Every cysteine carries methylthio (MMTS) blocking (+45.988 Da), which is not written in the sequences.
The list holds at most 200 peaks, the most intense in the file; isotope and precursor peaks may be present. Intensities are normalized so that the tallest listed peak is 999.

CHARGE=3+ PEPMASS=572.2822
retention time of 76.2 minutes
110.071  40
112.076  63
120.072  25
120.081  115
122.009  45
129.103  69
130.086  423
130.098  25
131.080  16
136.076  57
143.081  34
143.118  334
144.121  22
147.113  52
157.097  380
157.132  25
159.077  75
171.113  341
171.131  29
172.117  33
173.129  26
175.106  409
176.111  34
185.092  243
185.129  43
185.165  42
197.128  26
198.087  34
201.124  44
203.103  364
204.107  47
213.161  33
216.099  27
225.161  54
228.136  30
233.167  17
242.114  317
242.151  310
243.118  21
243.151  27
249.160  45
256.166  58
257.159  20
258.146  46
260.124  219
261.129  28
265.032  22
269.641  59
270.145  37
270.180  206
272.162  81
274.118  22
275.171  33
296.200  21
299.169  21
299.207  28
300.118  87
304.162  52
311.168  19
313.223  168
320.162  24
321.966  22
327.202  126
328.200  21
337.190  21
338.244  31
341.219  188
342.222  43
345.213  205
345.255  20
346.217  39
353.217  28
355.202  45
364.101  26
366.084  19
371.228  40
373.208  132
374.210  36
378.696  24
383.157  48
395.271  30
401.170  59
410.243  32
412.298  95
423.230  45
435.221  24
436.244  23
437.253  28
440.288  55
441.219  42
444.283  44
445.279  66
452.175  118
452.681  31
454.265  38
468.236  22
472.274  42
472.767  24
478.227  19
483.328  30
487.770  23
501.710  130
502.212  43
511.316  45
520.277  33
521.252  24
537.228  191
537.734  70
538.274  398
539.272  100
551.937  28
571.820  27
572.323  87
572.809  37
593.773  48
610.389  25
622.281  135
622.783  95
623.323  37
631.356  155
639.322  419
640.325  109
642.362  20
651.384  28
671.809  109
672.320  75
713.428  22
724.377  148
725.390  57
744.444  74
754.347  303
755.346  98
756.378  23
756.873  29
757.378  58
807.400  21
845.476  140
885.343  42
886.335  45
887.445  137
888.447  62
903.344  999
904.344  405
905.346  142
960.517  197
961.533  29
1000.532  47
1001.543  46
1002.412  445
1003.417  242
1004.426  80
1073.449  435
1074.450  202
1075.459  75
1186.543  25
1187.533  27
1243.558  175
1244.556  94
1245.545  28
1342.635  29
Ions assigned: immonium H 110.071 | int. VG-CO 129.103 | int. TG-CO 131.080 | int. GL-CO 143.118 | int. GL-CO M+1 144.121 | int. VG 157.097 | int. LA-CO 157.132 | int. TG 159.077 | int. GL 171.113 | int. GL M+1 172.117 | a2 175.106 | a2 M+1 176.111 | b2-H2O 185.092 | int. LA 185.129 | int. LV-CO 185.165 | b2 203.103 | b2 M+1 204.107 | int. LV 213.161 | b3-H2O 242.114 | int. GLA 242.151 | b3-H2O M+1 243.118 | b3 260.124 | b3 M+1 261.129 | int. CD 265.032 | y4 2+ 269.641 | y4 2+ M+1 270.145 | int. GLV 270.180 | int. TGL 272.162 | y2 304.162 | y5 2+ 320.162 | int. GLVG 327.202 | int. VGLA 341.219 | int. VGLA M+1 342.222 | a4 345.213 | a4 M+1 346.217 | b4-H2O 355.202 | int. VCD 364.101 | int. TGLV 371.228 | b4 373.208 | b4 M+1 374.210 | y3 441.219 | a5 444.283 | y7 2+ 452.175 | y7 2+ M+1 452.681 | b5-H2O 454.265 | b5 472.274 | y8 2+ 501.710 | y8 2+ M+1 502.212 | y4-NH3 521.252 | y9 2+ 537.228 | y9 2+ M+1 537.734 | y4 538.274 | y10 2+ 593.773 | y11 2+ 622.281 | y11 2+ M+1 622.783 | y5 639.322 | y5 M+1 640.325 | y12 2+ 671.809 | b8 713.428 | y6 754.347 | y6 M+1 755.346 | y14 2+ 756.873 | y15 2+ 807.400 | y7-H2O 885.343 | y7 903.344 | y7 M+1 904.344 | y7 M+2 905.346 | y8 1002.412 | y8 M+1 1003.417 | y8 M+2 1004.426 | y9 1073.449 | y9 M+1 1074.450 | y9 M+2 1075.459 | y10 1186.543 | y11 1243.558 | y11 M+1 1244.556 | y12 1342.635
Best candidate: TTGLVGLAVCDTPHER
Probability: 0.99
Modifications: only the fixed ones
Theoretical neutral mass: 1713.8178 Da
Precursor mass error: +4.0 ppm
Matched intensity: 71%
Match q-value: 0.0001
From protein: NADH dehydrogenase [ubiquinone] 1 alpha subcomplex subunit 5 (Ndufa5, Q63362)
Neutral mass: 1713.825 Da

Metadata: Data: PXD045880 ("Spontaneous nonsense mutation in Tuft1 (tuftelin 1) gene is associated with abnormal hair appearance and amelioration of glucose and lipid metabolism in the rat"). In terms of species, the sample is from Rattus norvegicus. Conditions of this sample: strain: BXH6 recombinant inbred; material: liver; genotype: wild type. Protease used: trypsin. Which instrument and fragmentation? Orbitrap Exploris 480 and HCD.